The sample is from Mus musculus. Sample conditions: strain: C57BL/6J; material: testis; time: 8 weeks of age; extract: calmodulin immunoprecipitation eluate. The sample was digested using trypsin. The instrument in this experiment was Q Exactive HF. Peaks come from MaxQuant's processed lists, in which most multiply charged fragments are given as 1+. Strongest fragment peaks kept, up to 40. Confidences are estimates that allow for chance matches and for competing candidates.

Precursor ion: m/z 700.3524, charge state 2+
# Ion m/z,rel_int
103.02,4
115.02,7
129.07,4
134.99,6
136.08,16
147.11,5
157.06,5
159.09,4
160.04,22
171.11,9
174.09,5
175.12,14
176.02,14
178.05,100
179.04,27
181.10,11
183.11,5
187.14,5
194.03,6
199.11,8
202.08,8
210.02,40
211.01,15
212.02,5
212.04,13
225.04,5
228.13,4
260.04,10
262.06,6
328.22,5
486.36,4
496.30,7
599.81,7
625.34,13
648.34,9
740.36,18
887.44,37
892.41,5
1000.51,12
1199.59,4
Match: NSPTLFDEALHR
Confidence in the match: almost certain, 99%
Alternative assignments: n/a
Formula: C61H94N18O20
Monoisotopic mass: 1398.6892 Da
Mass error: +0.8 ppm
Cleavages seen: 7 of 11
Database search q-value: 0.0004
Neutral mass: 1398.690 Da
Stretches of unproven order: N1-S2, P3-T4, A9-H11
Annotation: a2 at 174.09, y1 at 175.12, b2 at 202.08, y4 at 496.30, y10++ at 599.81, y5 at 625.34, y6 at 740.36, y7 at 887.44, y8 at 1000.51